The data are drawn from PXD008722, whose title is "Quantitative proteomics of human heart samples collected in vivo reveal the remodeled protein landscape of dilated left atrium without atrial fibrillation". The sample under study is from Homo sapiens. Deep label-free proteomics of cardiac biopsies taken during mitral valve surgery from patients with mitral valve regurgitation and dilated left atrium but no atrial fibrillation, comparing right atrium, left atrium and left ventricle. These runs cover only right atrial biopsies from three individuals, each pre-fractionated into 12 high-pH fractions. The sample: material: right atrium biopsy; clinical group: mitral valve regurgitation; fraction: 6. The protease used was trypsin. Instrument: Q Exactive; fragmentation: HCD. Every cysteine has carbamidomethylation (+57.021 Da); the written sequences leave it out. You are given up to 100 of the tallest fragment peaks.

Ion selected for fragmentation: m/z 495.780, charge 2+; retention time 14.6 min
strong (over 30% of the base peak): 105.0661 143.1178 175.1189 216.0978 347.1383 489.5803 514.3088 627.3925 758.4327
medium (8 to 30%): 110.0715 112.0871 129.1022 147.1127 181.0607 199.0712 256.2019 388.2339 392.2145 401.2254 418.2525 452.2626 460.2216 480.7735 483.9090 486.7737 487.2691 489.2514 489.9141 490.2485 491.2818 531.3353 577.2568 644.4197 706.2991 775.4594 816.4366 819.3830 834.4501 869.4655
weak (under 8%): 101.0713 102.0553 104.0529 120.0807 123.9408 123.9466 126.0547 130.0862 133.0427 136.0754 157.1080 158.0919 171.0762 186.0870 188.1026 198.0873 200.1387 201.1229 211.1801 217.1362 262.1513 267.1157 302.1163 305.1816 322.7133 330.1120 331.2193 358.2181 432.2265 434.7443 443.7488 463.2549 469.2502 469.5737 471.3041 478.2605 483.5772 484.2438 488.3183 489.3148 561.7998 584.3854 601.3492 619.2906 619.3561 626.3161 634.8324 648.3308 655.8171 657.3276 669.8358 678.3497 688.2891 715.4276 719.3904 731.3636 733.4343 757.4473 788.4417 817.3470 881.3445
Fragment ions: 175.1189 is y1, 331.2193 is y2, 418.2525 is y3, 531.3353 is y4, 644.4197 is y5, 322.7133 is y5++, 775.4594 is y6, 388.2339 is y6++, 452.2626 is y7++, 216.0978 is b2, 347.1383 is b3, 460.2216 is b4, 816.4366 is b7, 157.1080 is y1-H2O, 158.0919 is y1-NH3, 401.2254 is y3-NH3, 514.3088 is y4-NH3, 627.3925 is y5-NH3, 757.4473 is y6-H2O, 758.4327 is y6-NH3, 443.7488 is y7-NH3++, 198.0873 is b2-H2O, 199.0712 is b2-NH3, 330.1120 is b3-NH3, 188.1026 is a2, 432.2265 is a4, 788.4417 is a7, 486.7737 is precursor-H2O++, 487.2691 is precursor-NH3++, 201.1229 is LS internal, 358.2181 is MLL internal, 101.0713 is Imm-Q, 104.0529 is Imm-M, 112.0871 is Imm-R-NH3
Peptide call: SQMLLSRR (99%)
Modifications: none; Molecular formula: C40H75N15O12S; Monoisotopic mass: 989.5440 Da; Cleavages seen: 7 of 7; Protein's organism: Homo sapiens; Observed mass: 989.545 Da